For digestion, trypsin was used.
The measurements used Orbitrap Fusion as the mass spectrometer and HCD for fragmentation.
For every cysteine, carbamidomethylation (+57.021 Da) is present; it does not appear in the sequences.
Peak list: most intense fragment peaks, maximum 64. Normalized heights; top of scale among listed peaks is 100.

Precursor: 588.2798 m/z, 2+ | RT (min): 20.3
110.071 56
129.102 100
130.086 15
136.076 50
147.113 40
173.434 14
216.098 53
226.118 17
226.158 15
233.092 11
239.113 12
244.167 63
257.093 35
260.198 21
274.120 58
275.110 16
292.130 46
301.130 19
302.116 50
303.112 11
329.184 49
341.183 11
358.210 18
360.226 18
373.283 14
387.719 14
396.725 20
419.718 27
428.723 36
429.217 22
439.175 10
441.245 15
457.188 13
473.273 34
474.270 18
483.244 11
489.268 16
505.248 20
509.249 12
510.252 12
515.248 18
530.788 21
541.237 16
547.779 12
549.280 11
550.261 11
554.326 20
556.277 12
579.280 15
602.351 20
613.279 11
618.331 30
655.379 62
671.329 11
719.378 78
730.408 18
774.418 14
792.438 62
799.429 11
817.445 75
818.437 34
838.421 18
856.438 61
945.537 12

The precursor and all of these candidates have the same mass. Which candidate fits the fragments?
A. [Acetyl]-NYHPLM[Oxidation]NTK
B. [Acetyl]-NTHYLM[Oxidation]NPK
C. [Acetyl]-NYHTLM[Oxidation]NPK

C: [Acetyl]-NYHTLM[Oxidation]NPK. Count of matched b and y ions: 6 for A, 6 for B and 10 for C.

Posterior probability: 0.85
Annotation: 129.102 y1-H2O | 719.378 y6 | 244.167 y2 | 792.438 y7-CH4SO | 655.379 y6-CH4SO | 856.438 y7 | 110.071 imm. H | 136.076 imm. Y | 302.116 b2-H2O | 292.130 a2 | 147.113 y1 | 428.723 y7(2+) | 618.331 y5 | 419.718 y7-H2O(2+) | 396.725 y7-CH4SO(2+) | 505.248 y4 | 358.210 y3 | 838.421 y7-H2O | 226.158 y2-H2O | 579.280 precursor-H2O(2+) | 130.086 y1-NH3 | 441.245 y4-CH4SO | 457.188 b3 | 510.252 y8(2+) | 341.183 y3-NH3 | 439.175 b3-H2O